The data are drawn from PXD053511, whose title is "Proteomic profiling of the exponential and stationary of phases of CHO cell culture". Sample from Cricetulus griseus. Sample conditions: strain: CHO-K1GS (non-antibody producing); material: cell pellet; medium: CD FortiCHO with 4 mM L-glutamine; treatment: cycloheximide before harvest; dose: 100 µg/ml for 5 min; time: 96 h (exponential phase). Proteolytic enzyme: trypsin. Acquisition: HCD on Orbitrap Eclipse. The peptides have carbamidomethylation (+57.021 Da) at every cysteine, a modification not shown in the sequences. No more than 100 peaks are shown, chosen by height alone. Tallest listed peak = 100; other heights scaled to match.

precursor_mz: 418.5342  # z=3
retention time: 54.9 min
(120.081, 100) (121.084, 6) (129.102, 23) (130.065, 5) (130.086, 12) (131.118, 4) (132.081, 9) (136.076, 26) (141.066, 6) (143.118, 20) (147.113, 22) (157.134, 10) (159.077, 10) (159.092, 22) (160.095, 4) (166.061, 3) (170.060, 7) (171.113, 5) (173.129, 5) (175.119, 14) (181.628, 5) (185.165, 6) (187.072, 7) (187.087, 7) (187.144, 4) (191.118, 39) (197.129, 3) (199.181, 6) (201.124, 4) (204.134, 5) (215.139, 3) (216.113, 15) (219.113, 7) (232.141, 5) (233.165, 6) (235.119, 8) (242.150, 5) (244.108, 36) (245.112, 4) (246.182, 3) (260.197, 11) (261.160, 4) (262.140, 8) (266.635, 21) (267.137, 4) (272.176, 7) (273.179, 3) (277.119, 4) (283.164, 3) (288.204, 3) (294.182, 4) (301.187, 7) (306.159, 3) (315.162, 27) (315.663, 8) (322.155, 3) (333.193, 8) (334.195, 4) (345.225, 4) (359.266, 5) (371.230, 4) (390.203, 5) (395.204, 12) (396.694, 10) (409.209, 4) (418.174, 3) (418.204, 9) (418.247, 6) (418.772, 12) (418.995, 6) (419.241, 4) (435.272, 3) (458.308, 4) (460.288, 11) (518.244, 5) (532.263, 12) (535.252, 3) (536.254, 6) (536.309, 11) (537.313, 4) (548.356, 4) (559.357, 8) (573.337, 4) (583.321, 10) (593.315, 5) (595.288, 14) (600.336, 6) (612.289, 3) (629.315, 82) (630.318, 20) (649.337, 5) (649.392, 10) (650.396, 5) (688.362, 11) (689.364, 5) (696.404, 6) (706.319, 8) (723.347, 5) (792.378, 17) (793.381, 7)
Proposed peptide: AFGWYPHYGR [99%]
PTMs: none
Elemental formula: C62H76N16O13
Monoisotopic mass: 1252.5778 Da
Precursor error: +2.4 ppm
Explained intensity: 51%
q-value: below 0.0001
Residues whose order the peaks leave open: A1-F2, G3-W4
Assignments: Imm-F 120.081 | Imm-F M+1 121.084 | Imm-Y 136.076 | Imm-W 159.092 | Imm-W M+1 160.095 | y1 175.119 | a2 191.118 | int(GW-CO) 216.113 | b2 219.113 | y2 232.141 | int(PH) 235.119 | int(GW) 244.108 | int(GW) M+1 245.112 | y4++ 266.635 | y4++ M+1 267.137 | y5++ 315.162 | y5++ M+1 315.663 | y3 395.204 | y6++ 396.694 | y8++ 518.244 | y4 532.263 | y5-NH3 612.289 | y5 629.315 | y5 M+1 630.318 | y6 792.378 | y6 M+1 793.381